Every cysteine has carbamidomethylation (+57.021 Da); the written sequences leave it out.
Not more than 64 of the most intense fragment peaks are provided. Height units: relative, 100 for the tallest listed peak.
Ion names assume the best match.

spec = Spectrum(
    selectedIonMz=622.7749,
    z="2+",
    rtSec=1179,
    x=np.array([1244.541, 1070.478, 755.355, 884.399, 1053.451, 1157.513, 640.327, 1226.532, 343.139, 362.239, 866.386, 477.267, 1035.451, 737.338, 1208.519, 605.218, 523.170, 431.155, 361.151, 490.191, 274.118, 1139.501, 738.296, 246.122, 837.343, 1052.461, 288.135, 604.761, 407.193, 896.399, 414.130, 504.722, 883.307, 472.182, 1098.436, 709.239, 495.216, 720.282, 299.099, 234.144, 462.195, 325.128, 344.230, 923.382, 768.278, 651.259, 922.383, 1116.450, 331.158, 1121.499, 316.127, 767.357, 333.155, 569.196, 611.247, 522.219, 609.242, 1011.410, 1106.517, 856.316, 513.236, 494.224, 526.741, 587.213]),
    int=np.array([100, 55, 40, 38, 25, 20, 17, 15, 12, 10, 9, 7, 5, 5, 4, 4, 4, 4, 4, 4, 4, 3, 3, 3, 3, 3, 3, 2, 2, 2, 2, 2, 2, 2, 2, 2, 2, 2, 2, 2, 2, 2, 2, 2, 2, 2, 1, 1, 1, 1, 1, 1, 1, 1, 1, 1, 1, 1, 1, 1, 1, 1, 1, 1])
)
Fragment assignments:
m/z 234.144: y(2)
m/z 362.239: y(3)
m/z 477.267: y(4)
m/z 640.327: y(5)
m/z 755.355: y(6)
m/z 884.399: y(7)
m/z 1070.478: y(8)
m/z 1157.513: y(9)
m/z 361.151: b(3)
m/z 490.191: b(4)
m/z 605.218: b(5)
m/z 768.278: b(6)
m/z 883.307: b(7)
m/z 1011.410: b(8)
m/z 1098.436: b(9)
m/z 344.230: y(3)-H2O
m/z 737.338: y(6)-H2O
m/z 866.386: y(7)-H2O
m/z 1052.461: y(8)-H2O
m/z 1053.451: y(8)-NH3
m/z 526.741: y(8)-H2O++
m/z 1139.501: y(9)-H2O
m/z 343.139: b(3)-H2O
m/z 472.182: b(4)-H2O
m/z 587.213: b(5)-H2O
m/z 333.155: a(3)
m/z 462.195: a(4)
m/z 1244.541: p
m/z 246.122: SW-CO internal
m/z 274.118: SW internal
m/z 288.135: WE-CO internal
m/z 316.127: WE internal
m/z 407.193: YDK internal
m/z 431.155: WED internal
m/z 494.224: YDKS internal
m/z 522.219: DYDK internal
m/z 523.170: EDYD internal
Best match: SSWEDYDKSK, probability 0.99
Formula: C54H77N13O21 | Matched intensity: 86% | Cleavages seen: 9 of 9 | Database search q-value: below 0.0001 | Protein match: NAD-specific glutamate dehydrogenase GdhZ (gdhZ, A0A0H3C571) | Neutral mass: 1243.535 Da | Residues the ladder does not order: none

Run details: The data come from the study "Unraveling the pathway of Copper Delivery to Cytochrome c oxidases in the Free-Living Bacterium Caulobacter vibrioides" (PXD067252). The sample was prepared from Caulobacter vibrioides NA1000. Sample conditions: strain: NA1000; material: whole cells. The peptides come from proteins digested with trypsin. MS instrument: timsTOF Pro.